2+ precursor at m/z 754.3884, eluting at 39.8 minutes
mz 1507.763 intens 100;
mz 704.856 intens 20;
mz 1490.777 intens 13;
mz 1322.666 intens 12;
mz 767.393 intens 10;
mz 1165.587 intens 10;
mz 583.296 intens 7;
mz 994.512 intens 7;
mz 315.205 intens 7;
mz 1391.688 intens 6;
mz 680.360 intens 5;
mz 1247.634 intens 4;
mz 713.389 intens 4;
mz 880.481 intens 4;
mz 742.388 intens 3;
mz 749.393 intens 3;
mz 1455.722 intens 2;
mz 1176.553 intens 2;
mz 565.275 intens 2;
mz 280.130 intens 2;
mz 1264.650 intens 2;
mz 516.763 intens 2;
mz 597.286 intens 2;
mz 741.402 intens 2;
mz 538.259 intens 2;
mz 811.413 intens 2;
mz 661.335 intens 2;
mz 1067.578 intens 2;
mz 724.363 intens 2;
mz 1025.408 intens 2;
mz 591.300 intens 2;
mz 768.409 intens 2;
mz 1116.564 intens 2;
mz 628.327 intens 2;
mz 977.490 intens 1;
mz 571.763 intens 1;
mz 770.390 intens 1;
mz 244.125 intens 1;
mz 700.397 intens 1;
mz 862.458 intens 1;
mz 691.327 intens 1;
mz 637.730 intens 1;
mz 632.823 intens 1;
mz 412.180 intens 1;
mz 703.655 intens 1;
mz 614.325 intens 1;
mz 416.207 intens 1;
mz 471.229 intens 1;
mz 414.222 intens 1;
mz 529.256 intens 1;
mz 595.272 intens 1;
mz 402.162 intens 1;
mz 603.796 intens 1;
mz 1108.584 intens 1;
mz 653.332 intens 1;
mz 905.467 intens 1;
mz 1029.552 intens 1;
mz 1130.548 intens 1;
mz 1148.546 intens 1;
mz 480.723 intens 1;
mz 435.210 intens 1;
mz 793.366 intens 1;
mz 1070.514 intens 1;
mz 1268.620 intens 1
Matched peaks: 680.360 [y5], 767.393 [y6], 880.481 [y7], 994.512 [y8], 1108.584 [y9], 1165.587 [y10], 583.296 [y10²⁺], 1264.650 [y11], 632.823 [y11²⁺], 661.335 [y12²⁺], 704.856 [y13²⁺], 244.125 [b3], 741.402 [b8], 749.393 [y6-H2O], 862.458 [y7-H2O], 977.490 [y8-NH3], 1148.546 [y10-NH3], 1247.634 [y11-NH3], 1391.688 [y13-NH3], 724.363 [b8-NH3], 713.389 [a8]
Assignment: VSGVGNNISFEEKK
Match probability: 0.99
Competing matches: none found
Modifications: none
Monoisotopic mass: 1506.7678 Da
Precursor mass error: -3.7 ppm
Share of listed intensity explained: 33%
Taxon: Homo sapiens

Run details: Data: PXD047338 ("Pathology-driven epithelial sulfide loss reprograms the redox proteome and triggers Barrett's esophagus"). Taxon: Homo sapiens. Biopsies lysed in HEN buffer with NBF-Cl; persulfidated proteins enriched (dimedone-based switch) or total proteome after methanol/chloroform precipitation; trypsin digestion, HLB desalting; nanoLC C18 gradient, timsTOF Pro 2 PASEF DDA; PEAKS Online. Sample conditions: material: esophageal biopsy. The sample was digested using trypsin. Instrument of acquisition: timsTOF Pro 2.